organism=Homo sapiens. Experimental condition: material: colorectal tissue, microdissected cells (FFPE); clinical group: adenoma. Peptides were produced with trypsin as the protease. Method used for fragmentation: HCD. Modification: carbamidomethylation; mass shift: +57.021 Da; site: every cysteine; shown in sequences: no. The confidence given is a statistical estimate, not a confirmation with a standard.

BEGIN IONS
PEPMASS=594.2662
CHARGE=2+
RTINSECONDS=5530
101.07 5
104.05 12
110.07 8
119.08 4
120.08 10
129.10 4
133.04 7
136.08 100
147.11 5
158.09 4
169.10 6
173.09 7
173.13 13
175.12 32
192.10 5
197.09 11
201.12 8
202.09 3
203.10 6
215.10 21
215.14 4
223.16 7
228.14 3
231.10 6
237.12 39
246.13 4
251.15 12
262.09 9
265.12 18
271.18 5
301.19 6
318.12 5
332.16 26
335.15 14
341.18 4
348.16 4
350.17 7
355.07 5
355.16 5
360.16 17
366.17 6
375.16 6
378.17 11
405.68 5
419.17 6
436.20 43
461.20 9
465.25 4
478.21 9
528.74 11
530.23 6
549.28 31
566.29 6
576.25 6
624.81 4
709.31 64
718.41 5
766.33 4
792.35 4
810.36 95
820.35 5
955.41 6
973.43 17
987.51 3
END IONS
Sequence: [+42.0106]-ATYTCITCR, 0.99
PTMs: acetylation on the N-terminus
Formula: C48H78N14O17S2
Calculated mass: 1186.5111 Da
Explained intensity: 73%
Taxon: Homo sapiens
Measured neutral mass: 1186.518 Da
Order taken from the database: A1-T2
Annotated peaks: {"133.04": "C(cam) immonium", "136.08": "Y immonium", "158.09": "y1-NH3", "175.12": "y1", "197.09": "b2-H2O", "215.10": "b2", "237.12": "int(TY-CO)", "262.09": "int(TC)", "265.12": "int(TY)", "318.12": "y2-NH3", "335.15": "y2", "348.16": "int(TYT-H2O)", "350.17": "a3", "355.16": "y5^2", "360.16": "b3-H2O", "366.17": "int(TYT)", "378.17": "b3", "405.68": "y6^2", "419.17": "y3-NH3", "436.20": "y3", "461.20": "b4-H2O", "478.21": "y7-H2O^2", "528.74": "y8-H2O^2", "549.28": "y4", "709.31": "y5", "792.35": "y6-H2O", "810.36": "y6", "955.41": "y7-H2O", "973.43": "y7"}